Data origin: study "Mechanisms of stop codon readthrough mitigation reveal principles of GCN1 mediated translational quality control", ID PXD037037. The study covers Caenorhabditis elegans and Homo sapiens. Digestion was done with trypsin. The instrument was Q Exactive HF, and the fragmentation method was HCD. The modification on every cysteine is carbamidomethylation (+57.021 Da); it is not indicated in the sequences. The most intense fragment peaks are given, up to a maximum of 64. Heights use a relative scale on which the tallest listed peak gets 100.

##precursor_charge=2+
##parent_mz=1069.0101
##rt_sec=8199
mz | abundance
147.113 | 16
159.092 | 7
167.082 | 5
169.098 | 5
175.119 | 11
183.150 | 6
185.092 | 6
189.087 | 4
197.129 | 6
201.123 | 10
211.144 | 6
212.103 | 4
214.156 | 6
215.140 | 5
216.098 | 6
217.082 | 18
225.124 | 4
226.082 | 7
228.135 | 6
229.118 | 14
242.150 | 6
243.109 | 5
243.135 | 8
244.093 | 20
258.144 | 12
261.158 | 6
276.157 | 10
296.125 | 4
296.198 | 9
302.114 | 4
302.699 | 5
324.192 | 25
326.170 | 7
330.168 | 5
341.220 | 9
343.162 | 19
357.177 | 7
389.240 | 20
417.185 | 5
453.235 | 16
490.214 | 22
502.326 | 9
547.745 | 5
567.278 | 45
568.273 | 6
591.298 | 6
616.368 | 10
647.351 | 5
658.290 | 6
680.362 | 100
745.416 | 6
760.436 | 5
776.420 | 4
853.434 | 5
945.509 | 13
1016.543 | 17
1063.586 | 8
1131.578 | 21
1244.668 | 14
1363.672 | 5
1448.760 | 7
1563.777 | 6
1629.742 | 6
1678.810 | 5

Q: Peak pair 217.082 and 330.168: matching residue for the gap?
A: The gap is 113.086, which matches leucine or isoleucine (L/I), residue mass 113.084.

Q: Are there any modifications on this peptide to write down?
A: The answer is no.

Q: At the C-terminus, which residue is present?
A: Arginine (R).

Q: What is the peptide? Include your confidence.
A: SEIEDDGFLDAGGALNSGTLR
Assignment confidence: 99%

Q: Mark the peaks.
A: 175.12: y1; 647.35: y6; 760.44: y7; 945.51: y10; 1016.54: y11; 1131.58: y12; 1244.67: y13; 1448.76: y15; 1563.78: y16; 1678.81: y17; 217.08: b2; 330.17: b3; 189.09: a2